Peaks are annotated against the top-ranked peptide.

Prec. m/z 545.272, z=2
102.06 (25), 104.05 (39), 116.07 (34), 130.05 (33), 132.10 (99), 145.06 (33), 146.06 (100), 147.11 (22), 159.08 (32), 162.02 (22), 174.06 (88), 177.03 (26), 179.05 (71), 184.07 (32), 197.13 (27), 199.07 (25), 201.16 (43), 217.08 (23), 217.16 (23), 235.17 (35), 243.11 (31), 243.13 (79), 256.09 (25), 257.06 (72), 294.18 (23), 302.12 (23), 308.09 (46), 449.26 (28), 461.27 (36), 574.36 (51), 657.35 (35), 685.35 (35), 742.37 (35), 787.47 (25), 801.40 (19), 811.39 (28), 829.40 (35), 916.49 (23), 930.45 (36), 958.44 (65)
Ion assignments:
- 132.10: y1
- 916.49: y9
- 174.06: b1
- 685.35: b6
- 742.37: b7
- 829.40: b8
- 958.44: b9
- 243.13: y2-H2O
- 811.39: b8-H2O
- 146.06: a1
- 657.35: a6
- 801.40: a8
- 930.45: a9
- 102.06: imm. E
- 104.05: imm. M
Proposed peptide: (ac)-MNARGLGSEL (confidence 99%)
Theoretical neutral mass: 1088.5284 Da
Backbone bonds with an ion: 5 of 9
Protein: Proteasome maturation protein (Pomp, Q9CQT5)
Protein's organism: Mus musculus
Order not fixed by the main ion series: N2-L6

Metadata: This sample is of Mus musculus origin. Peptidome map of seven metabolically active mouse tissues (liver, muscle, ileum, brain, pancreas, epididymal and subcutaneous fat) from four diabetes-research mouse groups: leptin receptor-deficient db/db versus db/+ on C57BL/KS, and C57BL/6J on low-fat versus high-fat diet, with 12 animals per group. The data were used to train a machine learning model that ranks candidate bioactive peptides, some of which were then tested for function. Experimental condition: material: liver; strain: C57BL/KS; genotype: Lepr db/+; health: lean control; time: age 15 weeks. The workflow contained no protease digestion step. Fragmentation | HCD.